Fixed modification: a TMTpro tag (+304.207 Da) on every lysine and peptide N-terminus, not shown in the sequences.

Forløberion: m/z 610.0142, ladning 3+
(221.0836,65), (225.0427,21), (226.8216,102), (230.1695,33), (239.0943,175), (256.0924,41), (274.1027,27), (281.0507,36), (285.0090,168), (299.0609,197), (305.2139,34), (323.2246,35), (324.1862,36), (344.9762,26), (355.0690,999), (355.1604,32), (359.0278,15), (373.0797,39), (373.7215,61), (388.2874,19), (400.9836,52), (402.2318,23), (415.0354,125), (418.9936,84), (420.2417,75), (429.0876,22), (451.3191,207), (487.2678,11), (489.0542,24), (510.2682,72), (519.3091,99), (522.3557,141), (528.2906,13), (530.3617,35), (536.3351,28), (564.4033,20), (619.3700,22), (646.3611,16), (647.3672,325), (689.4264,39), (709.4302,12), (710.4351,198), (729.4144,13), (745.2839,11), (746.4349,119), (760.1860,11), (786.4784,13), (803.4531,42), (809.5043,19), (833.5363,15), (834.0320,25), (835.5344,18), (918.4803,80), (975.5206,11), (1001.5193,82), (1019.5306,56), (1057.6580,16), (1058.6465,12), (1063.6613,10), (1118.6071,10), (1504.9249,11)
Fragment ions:
- 647.37: b3
- 451.32: y1
- 710.44: y4
- 522.36: y2
- 746.43: b4
- 519.31: b2
- 1001.52: b7-H2O
- 918.48: b6
- 420.24: b1
- 1019.53: b7
- 803.45: b5
- 256.09: internal GDT-H2O
- 305.21: whole tag
- 274.10: internal GDT
- 619.37: a3
- 809.50: y5
- 646.36: y10-H2O++
- 729.41: b4-NH3
- 1118.61: b8
Candidates:
1) DVQVGDTVTSAK: high
PTMs: only the fixed ones | Precursor error: -1.5 ppm | Taxon: Bdellovibrio bacteriovorus | Measured neutral mass: 1827.021 Da | Residues whose order the peaks leave open: T9-S10

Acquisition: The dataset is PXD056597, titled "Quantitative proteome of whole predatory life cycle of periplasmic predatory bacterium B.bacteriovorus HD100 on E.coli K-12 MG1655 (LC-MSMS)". In terms of species, the sample is from Bdellovibrio bacteriovorus HD100. The protease used was trypsin. Instrument for these spectra: Orbitrap Fusion Lumos.